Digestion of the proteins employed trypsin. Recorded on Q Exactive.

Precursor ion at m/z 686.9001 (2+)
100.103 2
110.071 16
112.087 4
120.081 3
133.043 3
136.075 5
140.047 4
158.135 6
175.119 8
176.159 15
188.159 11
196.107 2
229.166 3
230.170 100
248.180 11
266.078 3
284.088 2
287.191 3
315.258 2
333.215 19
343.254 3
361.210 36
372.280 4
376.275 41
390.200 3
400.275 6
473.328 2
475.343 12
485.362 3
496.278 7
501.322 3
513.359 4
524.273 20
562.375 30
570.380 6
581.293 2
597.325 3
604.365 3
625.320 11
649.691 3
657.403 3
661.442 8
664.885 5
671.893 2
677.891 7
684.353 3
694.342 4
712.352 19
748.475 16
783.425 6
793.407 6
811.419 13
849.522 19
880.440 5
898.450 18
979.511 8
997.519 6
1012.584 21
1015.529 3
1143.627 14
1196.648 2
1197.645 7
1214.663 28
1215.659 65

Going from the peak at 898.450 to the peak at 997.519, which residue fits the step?
The peaks are 99.069 apart, matching valine (V) with residue mass 99.068.

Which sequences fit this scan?
  [TMT6plex]-MYTSVSVK[TMT6plex] (prob. 0.99)

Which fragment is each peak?
y_1 = 376.28; y_2 = 475.34; y_3 = 562.38; y_4 = 661.44; y_5 = 748.48; y_6 = 849.52; y_7 = 1012.58; b_1 = 361.21; b_2 = 524.27; b_3 = 625.32; b_4 = 712.35; b_5 = 811.42; b_6 = 898.45; b_7 = 997.52; b_4-H2O = 694.34; b_5-H2O = 793.41; b_6-H2O = 880.44; b_7-H2O = 979.51; a_1 = 333.22; a_2 = 496.28; a_3 = 597.33; a_4 = 684.35; a_5 = 783.43; precursor-H2O++ = 677.89; imm(Y) = 136.08; whole tag = 230.17

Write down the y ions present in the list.
y1, y2, y3, y4, y5, y6 and y7.

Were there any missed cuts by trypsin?
Zero.

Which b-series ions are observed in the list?
b1, b2, b3, b4, b5, b6 and b7.

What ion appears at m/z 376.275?
mz=376.275; ion=y_1; description=the last residue (K), charge 1+